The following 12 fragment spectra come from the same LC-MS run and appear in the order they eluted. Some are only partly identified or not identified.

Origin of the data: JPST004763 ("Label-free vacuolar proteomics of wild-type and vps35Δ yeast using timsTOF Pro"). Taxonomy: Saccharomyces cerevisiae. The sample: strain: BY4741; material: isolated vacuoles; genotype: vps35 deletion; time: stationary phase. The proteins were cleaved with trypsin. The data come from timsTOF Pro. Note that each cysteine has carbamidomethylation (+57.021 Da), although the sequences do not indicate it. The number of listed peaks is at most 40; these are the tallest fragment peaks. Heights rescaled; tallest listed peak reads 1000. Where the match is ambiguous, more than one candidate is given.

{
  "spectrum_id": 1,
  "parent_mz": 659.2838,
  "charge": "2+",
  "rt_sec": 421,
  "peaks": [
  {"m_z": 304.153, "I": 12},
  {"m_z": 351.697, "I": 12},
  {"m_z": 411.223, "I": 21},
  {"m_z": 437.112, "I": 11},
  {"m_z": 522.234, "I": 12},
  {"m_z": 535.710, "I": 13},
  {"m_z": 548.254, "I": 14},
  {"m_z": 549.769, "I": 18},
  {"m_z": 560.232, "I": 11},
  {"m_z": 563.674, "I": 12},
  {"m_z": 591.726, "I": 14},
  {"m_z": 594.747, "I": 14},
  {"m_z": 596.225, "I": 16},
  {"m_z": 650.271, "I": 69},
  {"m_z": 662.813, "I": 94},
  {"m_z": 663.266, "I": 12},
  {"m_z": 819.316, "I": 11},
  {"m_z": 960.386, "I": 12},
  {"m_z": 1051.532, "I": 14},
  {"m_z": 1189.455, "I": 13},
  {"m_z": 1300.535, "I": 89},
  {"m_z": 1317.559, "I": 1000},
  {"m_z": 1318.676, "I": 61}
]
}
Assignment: KNDSMSEDYTK
Est. probability: 0.90
Runners-up: none found
Formula: C53H84N14O23S; Calculated monoisotopic mass: 1316.5554 Da; Protein match: Sorting nexin-4 (SNX4, P47057); Order not shown by the fragments: N2-D3, S4-S6, E7-D8, T10-K11
Identified fragments:
411.223 y3
535.710 b9^2+
650.271 p-18^2+
663.266 b6
960.386 y8
1189.455 y10

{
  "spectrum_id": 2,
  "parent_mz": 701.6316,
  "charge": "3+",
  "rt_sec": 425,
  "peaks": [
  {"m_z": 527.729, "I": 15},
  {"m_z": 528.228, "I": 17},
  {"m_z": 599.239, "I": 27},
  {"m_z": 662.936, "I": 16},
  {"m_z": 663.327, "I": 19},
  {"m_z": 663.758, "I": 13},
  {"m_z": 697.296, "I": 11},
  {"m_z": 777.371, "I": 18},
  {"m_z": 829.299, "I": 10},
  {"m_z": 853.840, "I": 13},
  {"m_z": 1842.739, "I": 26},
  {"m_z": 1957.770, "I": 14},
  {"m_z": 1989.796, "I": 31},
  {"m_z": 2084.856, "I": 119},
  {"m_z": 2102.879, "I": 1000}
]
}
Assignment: IFHNHDTGCDENDSTVNK
Est. probability: 0.90
Runners-up: none found
Formula: C85H127N27O34S; Calculated monoisotopic mass: 2101.8759 Da; Protein match: Nucleoporin ASM4 (ASM4, Q05166); Order not shown by the fragments: F2-D10, D13-V16, N17-K18
Identified fragments:
599.239 b10^2+
663.327 y6
663.758 b11^2+
777.371 y7
1842.739 b16
1989.796 y17
2102.879 p

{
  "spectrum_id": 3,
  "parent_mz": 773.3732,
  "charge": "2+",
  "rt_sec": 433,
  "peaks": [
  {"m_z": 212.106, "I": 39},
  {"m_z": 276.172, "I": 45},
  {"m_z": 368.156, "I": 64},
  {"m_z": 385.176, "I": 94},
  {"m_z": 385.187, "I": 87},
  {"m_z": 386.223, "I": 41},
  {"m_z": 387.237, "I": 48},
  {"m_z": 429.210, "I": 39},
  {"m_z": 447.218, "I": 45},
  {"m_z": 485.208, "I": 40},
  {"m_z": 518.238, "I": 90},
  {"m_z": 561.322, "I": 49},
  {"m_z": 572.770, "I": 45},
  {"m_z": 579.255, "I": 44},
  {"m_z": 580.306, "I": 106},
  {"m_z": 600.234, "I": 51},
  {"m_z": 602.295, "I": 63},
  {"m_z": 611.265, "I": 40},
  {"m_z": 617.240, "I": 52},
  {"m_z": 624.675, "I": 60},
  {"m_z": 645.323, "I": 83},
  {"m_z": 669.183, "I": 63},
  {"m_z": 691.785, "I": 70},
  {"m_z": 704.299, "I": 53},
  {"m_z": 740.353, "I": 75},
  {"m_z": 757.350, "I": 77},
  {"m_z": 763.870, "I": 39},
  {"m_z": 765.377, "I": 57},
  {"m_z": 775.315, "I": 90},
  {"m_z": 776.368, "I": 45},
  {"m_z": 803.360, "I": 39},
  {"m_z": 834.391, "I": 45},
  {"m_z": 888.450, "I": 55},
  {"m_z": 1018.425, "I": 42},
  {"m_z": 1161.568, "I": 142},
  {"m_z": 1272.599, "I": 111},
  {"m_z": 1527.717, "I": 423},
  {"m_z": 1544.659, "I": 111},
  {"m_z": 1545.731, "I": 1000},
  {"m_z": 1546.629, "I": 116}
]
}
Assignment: QQQPQQNNSAQFK
Est. probability: 0.90
Runners-up: none found
Formula: C64H100N22O23; Calculated monoisotopic mass: 1544.7332 Da; Protein match: Transcription factor MBP1 (MBP1, P39678); Order not shown by the fragments: P4-N8, S9-K13
Identified fragments:
276.172 y2-18
368.156 b3-17
385.187 b3
572.770 y10-17^2+
580.306 y5
645.323 y11^2+
834.391 b7-18
1161.568 y10
1272.599 y11-17
1545.731 p

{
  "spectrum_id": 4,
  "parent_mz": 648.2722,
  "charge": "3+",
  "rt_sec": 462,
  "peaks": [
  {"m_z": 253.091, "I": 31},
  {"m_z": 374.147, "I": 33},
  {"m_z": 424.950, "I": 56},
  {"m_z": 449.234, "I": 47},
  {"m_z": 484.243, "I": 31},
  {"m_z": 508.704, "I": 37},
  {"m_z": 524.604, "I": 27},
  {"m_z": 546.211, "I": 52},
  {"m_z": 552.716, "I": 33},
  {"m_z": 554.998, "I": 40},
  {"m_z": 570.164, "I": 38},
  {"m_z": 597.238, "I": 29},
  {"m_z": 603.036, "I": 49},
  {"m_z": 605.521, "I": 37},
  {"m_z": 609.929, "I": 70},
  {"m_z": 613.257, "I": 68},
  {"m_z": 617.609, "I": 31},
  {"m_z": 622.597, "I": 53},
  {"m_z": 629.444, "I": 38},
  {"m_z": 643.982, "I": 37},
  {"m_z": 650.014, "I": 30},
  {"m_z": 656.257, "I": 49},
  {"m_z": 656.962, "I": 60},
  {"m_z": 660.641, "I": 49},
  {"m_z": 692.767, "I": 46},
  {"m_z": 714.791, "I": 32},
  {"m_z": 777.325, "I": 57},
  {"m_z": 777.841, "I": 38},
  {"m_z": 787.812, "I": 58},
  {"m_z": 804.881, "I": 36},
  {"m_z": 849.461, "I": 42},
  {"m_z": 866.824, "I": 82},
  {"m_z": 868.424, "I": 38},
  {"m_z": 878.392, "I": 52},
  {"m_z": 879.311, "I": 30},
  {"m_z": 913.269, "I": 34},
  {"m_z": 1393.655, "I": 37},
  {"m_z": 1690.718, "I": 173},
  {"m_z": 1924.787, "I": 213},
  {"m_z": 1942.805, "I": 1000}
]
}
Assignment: DHHSNYSSHSQIDMER
Est. probability: 0.60
Runners-up: anything else (prob. 0.40)
Identified fragments:
253.091 b2
609.929 y15^3+
777.325 y13^2+
878.392 y7
1690.718 y14
1942.805 p

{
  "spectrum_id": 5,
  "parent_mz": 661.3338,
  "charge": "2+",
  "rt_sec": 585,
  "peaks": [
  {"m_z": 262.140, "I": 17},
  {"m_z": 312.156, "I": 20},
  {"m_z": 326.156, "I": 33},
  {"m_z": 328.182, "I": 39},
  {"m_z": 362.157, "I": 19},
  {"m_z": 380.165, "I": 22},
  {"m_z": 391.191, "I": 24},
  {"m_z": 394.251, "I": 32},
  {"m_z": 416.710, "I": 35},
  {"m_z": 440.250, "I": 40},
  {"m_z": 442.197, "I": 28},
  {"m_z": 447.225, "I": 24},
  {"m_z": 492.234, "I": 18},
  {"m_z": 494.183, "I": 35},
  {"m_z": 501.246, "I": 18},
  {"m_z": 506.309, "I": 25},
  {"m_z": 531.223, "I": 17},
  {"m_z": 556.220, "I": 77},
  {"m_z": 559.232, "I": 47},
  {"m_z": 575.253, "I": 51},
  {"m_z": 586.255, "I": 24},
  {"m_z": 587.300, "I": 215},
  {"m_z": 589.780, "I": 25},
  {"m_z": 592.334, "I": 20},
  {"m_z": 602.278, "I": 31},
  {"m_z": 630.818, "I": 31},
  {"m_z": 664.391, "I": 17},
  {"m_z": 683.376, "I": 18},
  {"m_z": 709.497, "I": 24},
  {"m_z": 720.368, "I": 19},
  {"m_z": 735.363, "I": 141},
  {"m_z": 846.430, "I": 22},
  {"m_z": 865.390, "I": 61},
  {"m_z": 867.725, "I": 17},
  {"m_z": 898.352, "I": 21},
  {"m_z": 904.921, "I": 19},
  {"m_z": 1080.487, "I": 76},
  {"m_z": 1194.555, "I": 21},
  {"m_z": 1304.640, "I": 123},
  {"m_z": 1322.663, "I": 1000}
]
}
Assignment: KISQYDPVEDK
Est. probability: 0.99
Runners-up: none found
Formula: C58H92N14O21; Calculated monoisotopic mass: 1320.6561 Da; Protein match: Protein AST1 (AST1, P35183); Order not shown by the fragments: K1-I2, S3-Q4, Y5-D6, V8-E9, D10-K11
Identified fragments:
262.140 y2
312.156 internal DPV
416.710 b7^2+
440.250 b4-17
494.183 internal SQYD
587.300 y5
735.363 b6
865.390 y7
1080.487 y9

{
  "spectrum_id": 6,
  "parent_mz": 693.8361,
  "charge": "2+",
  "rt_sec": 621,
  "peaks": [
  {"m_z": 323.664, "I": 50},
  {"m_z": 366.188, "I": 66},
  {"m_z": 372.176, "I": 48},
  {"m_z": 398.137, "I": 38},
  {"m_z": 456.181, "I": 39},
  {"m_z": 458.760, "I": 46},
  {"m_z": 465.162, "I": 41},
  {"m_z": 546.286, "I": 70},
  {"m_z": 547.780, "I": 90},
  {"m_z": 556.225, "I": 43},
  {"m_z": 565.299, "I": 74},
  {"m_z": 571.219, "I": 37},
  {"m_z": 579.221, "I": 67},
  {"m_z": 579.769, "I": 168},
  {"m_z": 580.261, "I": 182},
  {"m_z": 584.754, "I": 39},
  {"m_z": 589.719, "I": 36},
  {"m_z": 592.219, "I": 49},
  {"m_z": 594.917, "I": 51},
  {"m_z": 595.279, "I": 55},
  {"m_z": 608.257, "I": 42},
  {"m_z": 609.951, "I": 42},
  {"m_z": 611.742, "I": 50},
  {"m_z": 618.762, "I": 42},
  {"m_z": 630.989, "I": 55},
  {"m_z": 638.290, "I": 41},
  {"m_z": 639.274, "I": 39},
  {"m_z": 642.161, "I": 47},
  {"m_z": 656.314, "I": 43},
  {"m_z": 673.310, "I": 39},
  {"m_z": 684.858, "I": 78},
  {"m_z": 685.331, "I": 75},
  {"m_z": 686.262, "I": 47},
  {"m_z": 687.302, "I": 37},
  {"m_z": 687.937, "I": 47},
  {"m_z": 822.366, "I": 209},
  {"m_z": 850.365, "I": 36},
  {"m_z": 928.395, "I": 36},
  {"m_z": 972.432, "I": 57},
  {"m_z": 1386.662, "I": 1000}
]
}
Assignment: SHLQVPSTGDSMK
Est. probability: 0.60
Runners-up: anything else (prob. 0.40)
Identified fragments:
565.299 b5
638.290 y6
685.331 p-17^2+
822.366 y8
1386.662 p

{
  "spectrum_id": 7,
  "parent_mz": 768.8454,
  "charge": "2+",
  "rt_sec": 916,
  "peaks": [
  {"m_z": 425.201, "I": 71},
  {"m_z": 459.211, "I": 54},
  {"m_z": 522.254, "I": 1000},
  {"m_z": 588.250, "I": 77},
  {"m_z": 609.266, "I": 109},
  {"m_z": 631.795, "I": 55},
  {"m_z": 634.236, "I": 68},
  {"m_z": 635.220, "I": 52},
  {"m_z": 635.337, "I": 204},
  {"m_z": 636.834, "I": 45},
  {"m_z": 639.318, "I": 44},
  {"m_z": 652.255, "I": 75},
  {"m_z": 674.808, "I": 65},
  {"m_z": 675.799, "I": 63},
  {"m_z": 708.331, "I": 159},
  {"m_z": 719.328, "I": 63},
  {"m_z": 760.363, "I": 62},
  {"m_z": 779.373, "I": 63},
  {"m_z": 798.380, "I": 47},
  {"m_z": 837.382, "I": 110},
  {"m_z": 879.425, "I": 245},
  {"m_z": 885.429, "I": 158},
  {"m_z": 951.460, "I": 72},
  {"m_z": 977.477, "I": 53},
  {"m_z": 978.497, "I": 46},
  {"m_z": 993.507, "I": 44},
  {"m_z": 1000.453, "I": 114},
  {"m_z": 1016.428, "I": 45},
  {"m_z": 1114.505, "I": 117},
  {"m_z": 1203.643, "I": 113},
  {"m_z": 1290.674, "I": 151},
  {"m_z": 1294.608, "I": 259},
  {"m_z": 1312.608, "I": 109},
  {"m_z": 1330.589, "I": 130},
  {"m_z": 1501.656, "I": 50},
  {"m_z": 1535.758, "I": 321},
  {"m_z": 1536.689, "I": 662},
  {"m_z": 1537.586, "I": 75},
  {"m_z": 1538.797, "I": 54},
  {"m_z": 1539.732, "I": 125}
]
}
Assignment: TSSFNDSYLPYDK
Est. probability: 0.99
Runners-up: none found
Formula: C69H97N15O25; Calculated monoisotopic mass: 1535.6780 Da; Protein match: Restriction of telomere capping protein 1 (RTC1, Q08281); Order not shown by the fragments: T1-S2, S3-F4, S7-Y8, Y11-K13
Identified fragments:
425.201 y3
522.254 y4
634.236 b6-18
635.220 b6-17
635.337 y5
652.255 b6
674.808 y11^2+
885.429 y7
1000.453 y8
1114.505 y9
1330.589 y11-18

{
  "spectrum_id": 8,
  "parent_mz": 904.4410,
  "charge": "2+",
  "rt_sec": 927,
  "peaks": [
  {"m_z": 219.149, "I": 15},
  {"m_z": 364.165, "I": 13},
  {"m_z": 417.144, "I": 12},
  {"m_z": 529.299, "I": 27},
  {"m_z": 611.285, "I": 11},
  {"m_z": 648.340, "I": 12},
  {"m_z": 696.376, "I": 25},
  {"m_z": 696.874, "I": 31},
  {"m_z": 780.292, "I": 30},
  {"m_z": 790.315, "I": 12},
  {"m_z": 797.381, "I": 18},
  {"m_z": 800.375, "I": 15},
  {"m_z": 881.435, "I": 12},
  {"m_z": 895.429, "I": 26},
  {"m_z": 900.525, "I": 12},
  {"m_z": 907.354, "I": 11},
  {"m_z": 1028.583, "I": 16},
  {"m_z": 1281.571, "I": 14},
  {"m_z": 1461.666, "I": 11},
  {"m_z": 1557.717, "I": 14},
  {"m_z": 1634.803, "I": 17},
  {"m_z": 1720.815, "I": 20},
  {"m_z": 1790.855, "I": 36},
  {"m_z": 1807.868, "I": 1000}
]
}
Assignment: [Acetyl]-MENPHEQVQANILSR
Est. probability: 0.90
Runners-up: none found
Formula: C75H122N24O26S; Calculated monoisotopic mass: 1806.8683 Da; Protein match: DASH complex subunit DAD4 (DAD4, P69851); Order not shown by the fragments: E2-N3, P4-E6, V8-R15
Identified fragments:
417.144 b3
696.376 y12^2+
696.874 y12^2+ isotope
780.292 b6
895.429 p-18^2+
900.525 y8
1028.583 y9
1634.803 y14
1807.868 p

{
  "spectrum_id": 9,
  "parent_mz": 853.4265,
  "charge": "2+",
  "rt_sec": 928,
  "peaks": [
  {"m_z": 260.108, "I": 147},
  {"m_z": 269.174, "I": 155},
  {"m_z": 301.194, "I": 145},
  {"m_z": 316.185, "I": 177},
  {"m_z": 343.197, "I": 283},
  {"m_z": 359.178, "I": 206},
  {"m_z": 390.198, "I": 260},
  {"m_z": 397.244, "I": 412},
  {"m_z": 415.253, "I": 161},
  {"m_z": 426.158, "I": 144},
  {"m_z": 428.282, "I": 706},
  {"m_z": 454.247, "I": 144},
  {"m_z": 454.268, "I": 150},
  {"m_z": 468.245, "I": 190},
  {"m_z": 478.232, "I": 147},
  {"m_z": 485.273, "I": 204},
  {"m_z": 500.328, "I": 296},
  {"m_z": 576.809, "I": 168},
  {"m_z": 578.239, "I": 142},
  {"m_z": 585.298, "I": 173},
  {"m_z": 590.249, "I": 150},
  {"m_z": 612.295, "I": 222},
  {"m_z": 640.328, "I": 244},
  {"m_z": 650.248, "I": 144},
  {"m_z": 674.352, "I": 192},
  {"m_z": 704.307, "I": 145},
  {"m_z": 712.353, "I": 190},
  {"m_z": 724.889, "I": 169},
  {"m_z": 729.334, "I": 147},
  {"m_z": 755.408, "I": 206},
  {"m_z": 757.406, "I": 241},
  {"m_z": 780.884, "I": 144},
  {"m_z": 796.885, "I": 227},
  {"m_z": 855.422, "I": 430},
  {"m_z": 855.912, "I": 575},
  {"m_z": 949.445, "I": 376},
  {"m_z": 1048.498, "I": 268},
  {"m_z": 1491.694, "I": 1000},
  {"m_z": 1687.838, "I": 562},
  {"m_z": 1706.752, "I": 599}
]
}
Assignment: TITVGDAVSETELENK
Est. probability: 0.90
Runners-up: none found
Formula: C71H120N18O30; Calculated monoisotopic mass: 1704.8418 Da; Protein match: Oligomycin resistance ATP-dependent permease YOR1 (YOR1, P53049); Order not shown by the fragments: T1-T3, G5-V8, S9-L13, E14-K16
Identified fragments:
316.185 b3
390.198 y3
397.244 b4-18
415.253 b4
454.268 b5-18
485.273 y4-18
640.328 b7-18
757.406 b8
949.445 y8

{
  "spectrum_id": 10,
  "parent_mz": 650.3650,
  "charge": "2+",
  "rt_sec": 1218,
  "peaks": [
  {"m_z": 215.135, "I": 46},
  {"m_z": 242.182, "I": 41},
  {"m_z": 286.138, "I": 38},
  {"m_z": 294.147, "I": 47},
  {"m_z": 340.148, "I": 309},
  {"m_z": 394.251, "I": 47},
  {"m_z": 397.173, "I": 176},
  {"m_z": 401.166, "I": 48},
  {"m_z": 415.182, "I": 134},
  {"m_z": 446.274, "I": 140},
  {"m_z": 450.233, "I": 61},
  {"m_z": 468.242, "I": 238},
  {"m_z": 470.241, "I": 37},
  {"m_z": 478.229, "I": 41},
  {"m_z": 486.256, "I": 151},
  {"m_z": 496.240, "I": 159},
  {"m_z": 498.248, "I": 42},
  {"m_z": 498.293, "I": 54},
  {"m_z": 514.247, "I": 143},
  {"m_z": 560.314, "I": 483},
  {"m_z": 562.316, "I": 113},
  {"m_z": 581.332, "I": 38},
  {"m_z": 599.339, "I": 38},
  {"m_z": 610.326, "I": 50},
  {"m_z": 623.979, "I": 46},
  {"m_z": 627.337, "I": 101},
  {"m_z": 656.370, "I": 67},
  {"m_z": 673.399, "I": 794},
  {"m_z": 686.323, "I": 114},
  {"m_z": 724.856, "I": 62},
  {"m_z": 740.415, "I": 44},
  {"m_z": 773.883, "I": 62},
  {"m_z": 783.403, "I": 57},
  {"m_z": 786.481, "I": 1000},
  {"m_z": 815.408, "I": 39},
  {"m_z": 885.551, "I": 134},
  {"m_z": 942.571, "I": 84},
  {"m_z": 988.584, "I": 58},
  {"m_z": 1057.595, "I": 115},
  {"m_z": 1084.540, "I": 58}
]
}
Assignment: ELDGVILNSLAR
Est. probability: 0.99
Runners-up: none found
Formula: C56H98N16O19; Calculated monoisotopic mass: 1298.7194 Da; Protein match: Phosphatidylinositol 4-kinase STT4 (STT4, P37297); Order not shown by the fragments: E1-L2, S9-R12
Identified fragments:
215.135 a2
286.138 internal LDG
340.148 b3-18
397.173 b4-18
415.182 b4
446.274 y4
486.256 a5
496.240 b5-18
514.247 b5
560.314 y5
599.339 a6
627.337 b6
656.370 y6-17
673.399 y6
740.415 b7
786.481 y7
885.551 y8
942.571 y9
1057.595 y10

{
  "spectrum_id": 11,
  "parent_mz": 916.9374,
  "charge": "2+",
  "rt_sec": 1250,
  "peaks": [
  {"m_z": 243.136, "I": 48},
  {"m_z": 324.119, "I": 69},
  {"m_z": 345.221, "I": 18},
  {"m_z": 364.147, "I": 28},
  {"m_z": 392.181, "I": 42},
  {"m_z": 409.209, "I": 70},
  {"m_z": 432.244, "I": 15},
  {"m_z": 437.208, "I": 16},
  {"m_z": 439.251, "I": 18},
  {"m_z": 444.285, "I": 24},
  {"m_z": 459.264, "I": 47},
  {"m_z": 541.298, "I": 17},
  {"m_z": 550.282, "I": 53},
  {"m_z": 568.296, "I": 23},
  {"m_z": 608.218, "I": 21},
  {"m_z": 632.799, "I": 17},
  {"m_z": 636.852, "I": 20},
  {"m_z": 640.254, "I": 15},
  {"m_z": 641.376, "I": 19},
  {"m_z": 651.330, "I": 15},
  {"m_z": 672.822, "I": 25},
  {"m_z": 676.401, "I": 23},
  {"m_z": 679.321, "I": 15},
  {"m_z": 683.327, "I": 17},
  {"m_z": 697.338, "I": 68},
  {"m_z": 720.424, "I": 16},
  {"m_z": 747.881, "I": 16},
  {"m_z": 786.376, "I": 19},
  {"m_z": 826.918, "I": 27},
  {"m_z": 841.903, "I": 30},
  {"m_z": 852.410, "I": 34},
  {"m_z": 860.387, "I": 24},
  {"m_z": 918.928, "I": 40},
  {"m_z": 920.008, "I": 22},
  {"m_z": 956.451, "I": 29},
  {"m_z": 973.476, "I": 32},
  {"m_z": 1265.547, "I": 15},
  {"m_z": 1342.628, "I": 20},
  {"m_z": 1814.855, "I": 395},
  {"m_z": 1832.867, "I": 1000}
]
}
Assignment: EPDLIEYFESSGYRK
Est. probability: 0.90
Runners-up: none found
Formula: C83H121N19O28; Calculated monoisotopic mass: 1831.8628 Da; Protein match: Vacuolar protein sorting/targeting protein VPS10 (PEP1, P32319); Order not shown by the fragments: P2-I5, F8-K15
Identified fragments:
324.119 b3-18
437.208 b4-18
550.282 b5-18
568.296 b5
679.321 b6-18
697.338 b6
852.410 y14^2+
860.387 b7
956.451 y8-17
973.476 y8
1832.867 p

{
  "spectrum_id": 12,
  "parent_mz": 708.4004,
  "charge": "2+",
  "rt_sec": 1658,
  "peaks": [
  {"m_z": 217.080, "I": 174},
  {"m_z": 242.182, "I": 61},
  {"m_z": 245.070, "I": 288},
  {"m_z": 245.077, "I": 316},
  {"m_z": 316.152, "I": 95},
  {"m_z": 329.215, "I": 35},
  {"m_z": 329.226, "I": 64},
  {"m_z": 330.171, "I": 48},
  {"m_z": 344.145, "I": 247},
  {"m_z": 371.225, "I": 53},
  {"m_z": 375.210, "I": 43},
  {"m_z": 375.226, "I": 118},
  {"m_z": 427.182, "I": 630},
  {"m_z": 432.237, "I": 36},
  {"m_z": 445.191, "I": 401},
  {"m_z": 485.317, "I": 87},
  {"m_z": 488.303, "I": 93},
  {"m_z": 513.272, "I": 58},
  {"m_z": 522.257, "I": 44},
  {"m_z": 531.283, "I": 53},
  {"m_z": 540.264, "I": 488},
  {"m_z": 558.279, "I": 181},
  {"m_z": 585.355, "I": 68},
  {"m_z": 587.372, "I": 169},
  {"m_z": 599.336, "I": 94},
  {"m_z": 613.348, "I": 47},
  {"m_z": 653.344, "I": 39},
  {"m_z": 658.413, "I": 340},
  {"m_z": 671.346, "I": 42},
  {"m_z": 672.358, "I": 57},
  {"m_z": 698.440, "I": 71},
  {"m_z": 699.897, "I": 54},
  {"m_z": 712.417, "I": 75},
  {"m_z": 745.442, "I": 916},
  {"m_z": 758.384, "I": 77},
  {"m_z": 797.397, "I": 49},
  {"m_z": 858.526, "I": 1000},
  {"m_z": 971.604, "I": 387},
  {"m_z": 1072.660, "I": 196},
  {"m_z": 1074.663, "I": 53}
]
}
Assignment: DEVTIISAVLDLK
Est. probability: 0.99
Runners-up: none found
Formula: C63H110N14O22; Calculated monoisotopic mass: 1414.7919 Da; Protein match: Protein MAM3 (MAM3, Q12296); Order not shown by the fragments: D1-E2, D11-K13
Identified fragments:
217.080 a2
245.077 b2
316.152 a3
344.145 b3
371.225 internal ISAV
375.226 y3
427.182 b4-18
445.191 b4
488.303 y4
540.264 b5-18
558.279 b5
587.372 y5
653.344 b6-18
658.413 y6
699.897 p-17^2+
745.442 y7
758.384 b7
858.526 y8
971.604 y9
1072.660 y10